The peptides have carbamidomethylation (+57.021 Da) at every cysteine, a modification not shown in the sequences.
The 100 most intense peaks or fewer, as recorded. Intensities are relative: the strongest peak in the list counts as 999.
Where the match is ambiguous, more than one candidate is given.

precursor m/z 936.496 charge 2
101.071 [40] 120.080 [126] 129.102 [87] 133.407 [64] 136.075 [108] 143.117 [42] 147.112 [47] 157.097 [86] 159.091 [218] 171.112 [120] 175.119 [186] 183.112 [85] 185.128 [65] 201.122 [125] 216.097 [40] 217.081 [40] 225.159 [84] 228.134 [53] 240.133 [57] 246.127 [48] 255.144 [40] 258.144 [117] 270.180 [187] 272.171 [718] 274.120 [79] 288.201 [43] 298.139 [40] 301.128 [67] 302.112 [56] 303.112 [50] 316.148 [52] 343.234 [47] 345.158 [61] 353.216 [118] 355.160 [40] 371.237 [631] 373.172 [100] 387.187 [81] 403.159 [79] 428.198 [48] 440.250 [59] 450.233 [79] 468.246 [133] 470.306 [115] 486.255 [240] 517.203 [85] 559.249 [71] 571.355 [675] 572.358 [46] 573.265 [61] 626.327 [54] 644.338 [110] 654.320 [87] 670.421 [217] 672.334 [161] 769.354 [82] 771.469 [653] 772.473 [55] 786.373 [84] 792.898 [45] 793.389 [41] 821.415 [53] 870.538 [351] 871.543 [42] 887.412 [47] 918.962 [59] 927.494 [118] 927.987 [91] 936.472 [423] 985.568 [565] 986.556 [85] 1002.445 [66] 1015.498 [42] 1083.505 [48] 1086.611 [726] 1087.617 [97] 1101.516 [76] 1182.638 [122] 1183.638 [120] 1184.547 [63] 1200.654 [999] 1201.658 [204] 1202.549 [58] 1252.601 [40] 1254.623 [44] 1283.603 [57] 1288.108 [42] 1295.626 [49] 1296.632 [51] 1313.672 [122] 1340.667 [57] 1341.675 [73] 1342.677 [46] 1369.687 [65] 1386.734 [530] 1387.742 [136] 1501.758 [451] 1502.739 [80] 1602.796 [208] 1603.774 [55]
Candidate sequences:
* LGVTDWNTDVTVTVVPR 0.99
Mods: none | Calculated mass: 1870.9789 Da | Share of listed intensity explained: 79% | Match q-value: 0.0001 | Precursor neutral mass: 1870.977 Da | Stretches of unproven order: L1-G2, T4-D5
Matched peaks: 1200.654 y11, 1086.611 y10, 272.171 y2, 571.355 y5, 771.469 y7, 371.237 y3, 985.568 y9, 1386.734 y12, 1501.758 b14, 870.538 y8, 486.255 b5, 159.091 W immonium, 670.421 y6, 1602.796 y14, 1201.658 y11 13C, 270.180 b3, 175.119 y1, 672.334 b6, 1387.742 y12 13C, 468.246 b5-H2O, 201.122 internal VT, 1182.638 y11-H2O, 171.112 b2, 1183.638 y11-H2O 13C, 353.216 b4-H2O, 927.494 precursor-H2O 2+, 258.144 internal GVT, 470.306 y4, 644.338 a6, 373.172 internal GVTD, 1087.617 y10 13C, 654.320 b6-H2O, 129.102 internal GV-CO, 157.097 internal GV, 517.203 internal TDWN, 183.112 internal VT-H2O, 786.373 b7, 769.354 b7-NH3, 274.120 internal DW-CO, 403.159 internal TDW, 1101.516 b10, 301.128 internal WN, 1002.445 b9, 1184.547 b11-H2O, 240.133 internal GVT-H2O, 302.112 internal DW, 772.473 y7 13C, 316.148 internal VTD, 1083.505 b10-H2O, 887.412 b8, 572.358 y5 13C, 792.898 y14-H2O 2+, 143.117 a2, 871.543 y8 13C, 793.389 y14-NH3 2+, 255.144 y2-NH3, 298.139 internal VTD-H2O, 216.097 internal NT, 217.081 internal TD

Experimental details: Sample source (organism): Marchantia polymorpha. Digest: trypsin. For these measurements the instrument was Q Exactive Plus and fragmentation was done by HCD.